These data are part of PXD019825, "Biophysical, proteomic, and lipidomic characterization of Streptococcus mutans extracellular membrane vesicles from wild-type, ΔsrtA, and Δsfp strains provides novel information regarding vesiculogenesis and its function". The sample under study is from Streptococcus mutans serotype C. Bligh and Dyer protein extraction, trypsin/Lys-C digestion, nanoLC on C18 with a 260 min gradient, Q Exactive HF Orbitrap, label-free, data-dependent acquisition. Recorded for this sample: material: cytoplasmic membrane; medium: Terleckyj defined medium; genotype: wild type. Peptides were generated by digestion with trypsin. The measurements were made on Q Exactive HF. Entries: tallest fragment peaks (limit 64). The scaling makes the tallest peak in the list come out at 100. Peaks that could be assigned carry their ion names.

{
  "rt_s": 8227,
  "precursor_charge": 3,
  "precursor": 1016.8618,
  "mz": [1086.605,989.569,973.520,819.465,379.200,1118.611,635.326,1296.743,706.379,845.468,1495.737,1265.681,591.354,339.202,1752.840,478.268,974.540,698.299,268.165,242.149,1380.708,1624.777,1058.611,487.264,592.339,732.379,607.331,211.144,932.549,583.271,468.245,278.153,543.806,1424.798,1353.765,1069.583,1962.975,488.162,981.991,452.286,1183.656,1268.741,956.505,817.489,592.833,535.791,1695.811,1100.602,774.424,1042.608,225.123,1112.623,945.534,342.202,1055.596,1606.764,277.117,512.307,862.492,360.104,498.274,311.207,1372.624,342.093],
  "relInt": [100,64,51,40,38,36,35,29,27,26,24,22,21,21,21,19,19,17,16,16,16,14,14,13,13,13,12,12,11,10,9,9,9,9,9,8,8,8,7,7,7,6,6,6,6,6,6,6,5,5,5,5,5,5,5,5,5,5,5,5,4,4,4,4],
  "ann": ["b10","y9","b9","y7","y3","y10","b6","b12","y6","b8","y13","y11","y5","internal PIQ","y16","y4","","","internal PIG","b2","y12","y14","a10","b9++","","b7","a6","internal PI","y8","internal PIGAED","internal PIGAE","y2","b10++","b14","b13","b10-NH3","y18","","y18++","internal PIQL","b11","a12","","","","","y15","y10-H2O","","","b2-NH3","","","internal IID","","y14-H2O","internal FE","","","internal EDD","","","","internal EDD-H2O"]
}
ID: LQANAHPIQLPIGAEDDFEGIIDLVTMK (confidence 0.99)
PTMs: none
Formula: C136H218N34O43S
Precursor error: -0.1 ppm
Matched intensity: 87%
Cleavages seen: 22 of 27
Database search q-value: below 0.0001
Organism: Streptococcus mutans
Order not shown by the fragments: L1-Q2, A3-H6, M27-K28